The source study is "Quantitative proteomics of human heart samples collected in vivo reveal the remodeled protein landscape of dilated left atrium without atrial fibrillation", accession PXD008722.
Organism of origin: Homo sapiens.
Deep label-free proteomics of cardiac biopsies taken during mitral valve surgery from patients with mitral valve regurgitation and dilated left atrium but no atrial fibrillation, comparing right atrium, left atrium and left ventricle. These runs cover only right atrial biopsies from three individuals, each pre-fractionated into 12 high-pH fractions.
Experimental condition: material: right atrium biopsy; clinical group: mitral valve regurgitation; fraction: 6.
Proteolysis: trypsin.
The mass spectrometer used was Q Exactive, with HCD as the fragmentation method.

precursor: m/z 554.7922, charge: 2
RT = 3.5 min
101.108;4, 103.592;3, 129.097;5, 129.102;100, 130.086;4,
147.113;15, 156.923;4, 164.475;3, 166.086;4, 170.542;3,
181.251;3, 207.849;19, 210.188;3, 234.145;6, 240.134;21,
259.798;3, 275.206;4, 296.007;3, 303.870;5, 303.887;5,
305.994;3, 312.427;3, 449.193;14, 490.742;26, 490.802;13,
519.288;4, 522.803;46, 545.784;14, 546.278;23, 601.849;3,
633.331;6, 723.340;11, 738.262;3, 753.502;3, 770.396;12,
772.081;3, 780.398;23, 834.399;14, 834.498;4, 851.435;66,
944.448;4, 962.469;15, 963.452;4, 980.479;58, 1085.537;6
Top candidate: KEAFNRESK
Probability correct: 99%
Other contenders: n/a
Precursor mass error: +2.3 ppm; Bond coverage: 7 of 8; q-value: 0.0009; Protein match: ATP-dependent RNA helicase DDX42 (DDX42, Q86XP3); Residues: 887-895; Species: Homo sapiens; Precursor neutral mass: 1107.570 Da; Order taken from the database: R6-E7
Peak labels: y1 (147.113); y2 (234.145); y4 (519.288); y5 (633.331); y6 (780.398); y7 (851.435); y8 (980.479); y8++ (490.742); b8 (962.469); y1-H2O (129.102); y1-NH3 (130.086); y8-NH3 (963.452); b2-H2O (240.134); b8-H2O (944.448); a1 (101.108); prec-H2O++ (545.784); prec-NH3++ (546.278)